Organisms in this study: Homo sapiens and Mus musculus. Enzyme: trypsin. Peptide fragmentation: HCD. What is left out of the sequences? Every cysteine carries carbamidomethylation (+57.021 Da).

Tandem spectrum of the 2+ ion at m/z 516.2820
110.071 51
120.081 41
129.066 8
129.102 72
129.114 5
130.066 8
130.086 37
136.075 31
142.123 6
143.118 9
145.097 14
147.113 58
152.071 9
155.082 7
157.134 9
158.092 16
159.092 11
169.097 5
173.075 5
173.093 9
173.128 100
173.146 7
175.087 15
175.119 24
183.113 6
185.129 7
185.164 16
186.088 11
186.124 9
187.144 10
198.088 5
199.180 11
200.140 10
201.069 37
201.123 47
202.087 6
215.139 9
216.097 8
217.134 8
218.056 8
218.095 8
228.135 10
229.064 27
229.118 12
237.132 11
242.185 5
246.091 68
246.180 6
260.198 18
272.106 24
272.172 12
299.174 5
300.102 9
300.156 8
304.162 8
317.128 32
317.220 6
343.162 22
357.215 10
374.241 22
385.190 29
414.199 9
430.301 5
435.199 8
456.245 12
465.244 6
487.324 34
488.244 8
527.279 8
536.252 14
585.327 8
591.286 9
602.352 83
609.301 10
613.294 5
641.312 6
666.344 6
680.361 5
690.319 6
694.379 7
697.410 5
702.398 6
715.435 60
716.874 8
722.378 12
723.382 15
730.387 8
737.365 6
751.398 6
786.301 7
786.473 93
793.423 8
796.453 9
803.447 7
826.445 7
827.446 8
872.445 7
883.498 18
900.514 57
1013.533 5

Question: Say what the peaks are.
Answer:
- y1, 147.11
- y2, 260.20
- y3, 374.24
- y4, 487.32
- y5, 602.35
- y6, 715.44
- y7, 786.47
- y8, 900.51
- b2, 246.09
- b3, 317.13
- y1-H2O, 129.10
- y1-NH3, 130.09
- y2-H2O, 242.19
- y3-NH3, 357.22
- y5-NH3, 585.33
- b2-NH3, 229.06
- b3-NH3, 300.10
- a2, 218.10
- internal NAL, 299.17
- internal ALD, 300.16
- internal DLN, 343.16
- internal NALD, 414.20
- internal LDLN, 456.25

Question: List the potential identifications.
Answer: {"MNALDLNLK": "99%"}

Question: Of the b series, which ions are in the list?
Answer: b2 and b3.

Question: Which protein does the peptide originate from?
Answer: Heme oxygenase 2 (Hmox2, O70252, Mus musculus), residues 205 to 213.

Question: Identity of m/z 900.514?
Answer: You are looking at y8 at m/z 900.514, which corresponds to the last 8 residues (NALDLNLK), charge 1+.

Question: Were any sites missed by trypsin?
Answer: No missed cleavages.